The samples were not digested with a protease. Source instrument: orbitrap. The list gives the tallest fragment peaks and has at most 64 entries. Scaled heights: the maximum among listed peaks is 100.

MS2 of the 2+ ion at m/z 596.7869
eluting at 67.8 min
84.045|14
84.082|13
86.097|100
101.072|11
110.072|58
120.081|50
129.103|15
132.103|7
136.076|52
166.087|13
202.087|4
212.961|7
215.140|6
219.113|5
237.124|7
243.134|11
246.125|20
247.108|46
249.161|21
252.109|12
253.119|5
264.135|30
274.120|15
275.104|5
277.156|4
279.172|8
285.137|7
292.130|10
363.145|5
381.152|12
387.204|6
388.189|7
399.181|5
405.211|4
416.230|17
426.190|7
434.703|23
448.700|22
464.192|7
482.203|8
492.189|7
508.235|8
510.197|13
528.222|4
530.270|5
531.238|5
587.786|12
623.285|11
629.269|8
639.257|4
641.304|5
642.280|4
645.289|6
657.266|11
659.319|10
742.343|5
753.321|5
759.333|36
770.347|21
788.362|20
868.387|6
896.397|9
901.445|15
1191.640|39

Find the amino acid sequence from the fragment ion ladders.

The precursor at m/z 596.7869, charge 2+, has a neutral mass of 1191.559 Da.

y series (read from the C-terminus; start 19.018, water plus a proton):
y1 132.103: +113.085 = L/I
y2 279.172: +147.069 = F
y3 416.230: +137.058 = H
y4 530.270: +114.040 = N
y5 659.319: +129.049 = E
y6 788.362: +129.043 = E
y7 901.445: +113.083 = L/I
Gap from the last y ion to MH+: 291.12 = a gap that could be Q + Y

Reading from the N-terminal end, the b series starts at a proton (1.007):
b2 292.130: +291.123 = a gap that could be Q + Y
b3 405.211: +113.081 = L/I

These singly charged ions give only part of the sequence: [gap 291.123]LEENHFL. L is written for L/I.

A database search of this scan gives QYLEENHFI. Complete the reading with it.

The gap of 291.123 is QY, calculated 291.122.
The peptide's calculated mass is 1191.556 Da.

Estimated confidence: 99%
Explained peaks:
E-H2O immonium: 84.05
L/I immonium: 86.10
a1: 101.07
H immonium: 110.07
F immonium: 120.08
y1: 132.10
Y immonium: 136.08
internal-LE-CO: 215.14
internal-LE: 243.13
internal-YL-CO: 249.16
internal-NH: 252.11
a2: 264.14
b2-H2O: 274.12
b2-NH3: 275.10
internal-YL: 277.16
y2: 279.17
internal-HF: 285.14
b2: 292.13
internal-ENH-H2O: 363.15
internal-ENH: 381.15
b3-H2O: 387.20
b3-NH3: 388.19
internal-NHF: 399.18
b3: 405.21
y3: 416.23
b7-H2O++: 448.70
internal-EENH: 510.20
internal-ENHF: 528.22
y4: 530.27
b8++: 531.24
precursor-H2O++: 587.79
y5-H2O: 641.30
y5-NH3: 642.28
b5-H2O: 645.29
y5: 659.32
b6-H2O: 759.33
y6-H2O: 770.35
y6: 788.36
b7-H2O: 896.40
y7: 901.45